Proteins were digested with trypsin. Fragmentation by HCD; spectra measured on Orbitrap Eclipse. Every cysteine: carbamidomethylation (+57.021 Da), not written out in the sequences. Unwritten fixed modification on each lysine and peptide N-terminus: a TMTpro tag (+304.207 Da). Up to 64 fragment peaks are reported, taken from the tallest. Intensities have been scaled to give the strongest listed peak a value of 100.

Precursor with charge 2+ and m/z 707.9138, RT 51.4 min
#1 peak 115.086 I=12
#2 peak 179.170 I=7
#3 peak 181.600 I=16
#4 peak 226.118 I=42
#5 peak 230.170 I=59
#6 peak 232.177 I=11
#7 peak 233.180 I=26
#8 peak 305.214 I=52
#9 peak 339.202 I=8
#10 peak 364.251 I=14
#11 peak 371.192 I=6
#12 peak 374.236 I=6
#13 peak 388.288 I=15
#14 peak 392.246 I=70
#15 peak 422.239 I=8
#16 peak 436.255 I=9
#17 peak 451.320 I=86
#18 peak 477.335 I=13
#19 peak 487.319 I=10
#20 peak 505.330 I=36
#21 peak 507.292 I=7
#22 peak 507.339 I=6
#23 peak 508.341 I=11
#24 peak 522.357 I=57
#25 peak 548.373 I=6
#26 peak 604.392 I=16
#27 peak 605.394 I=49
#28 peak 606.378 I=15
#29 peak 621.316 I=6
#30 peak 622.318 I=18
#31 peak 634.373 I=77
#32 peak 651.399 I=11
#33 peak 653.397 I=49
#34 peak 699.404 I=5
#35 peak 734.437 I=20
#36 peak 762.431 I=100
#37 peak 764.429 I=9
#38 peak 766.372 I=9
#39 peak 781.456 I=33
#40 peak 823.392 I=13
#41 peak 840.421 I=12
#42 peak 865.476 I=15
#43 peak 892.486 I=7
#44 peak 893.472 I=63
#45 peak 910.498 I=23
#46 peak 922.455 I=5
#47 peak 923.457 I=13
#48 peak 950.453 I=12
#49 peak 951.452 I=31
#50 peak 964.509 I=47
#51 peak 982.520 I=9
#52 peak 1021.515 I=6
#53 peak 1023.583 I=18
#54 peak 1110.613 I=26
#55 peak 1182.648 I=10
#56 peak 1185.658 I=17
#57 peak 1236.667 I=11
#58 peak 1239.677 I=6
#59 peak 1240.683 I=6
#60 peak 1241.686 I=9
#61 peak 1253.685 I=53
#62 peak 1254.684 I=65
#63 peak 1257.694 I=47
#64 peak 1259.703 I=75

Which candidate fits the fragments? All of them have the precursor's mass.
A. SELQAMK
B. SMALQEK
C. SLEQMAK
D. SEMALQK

Choice C, SLEQMAK. Count the b and y ions that match: 8 for A, 4 for B, 12 for C and 4 for D.

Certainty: very high, 99%
Marked peaks: 451.32 (y1), 522.36 (y2), 653.40 (y3), 781.46 (y4), 910.50 (y5), 1023.58 (y6), 392.25 (b1), 505.33 (b2), 634.37 (b3), 762.43 (b4), 893.47 (b5), 964.51 (b6), 764.43 (y4-NH3), 892.49 (y5-H2O), 487.32 (b2-H2O), 364.25 (a1), 477.34 (a2), 606.38 (a3), 734.44 (a4), 865.48 (a5), 699.40 (prec-NH3^2), 371.19 (int(LEQ)), 305.21 (cleaved tag)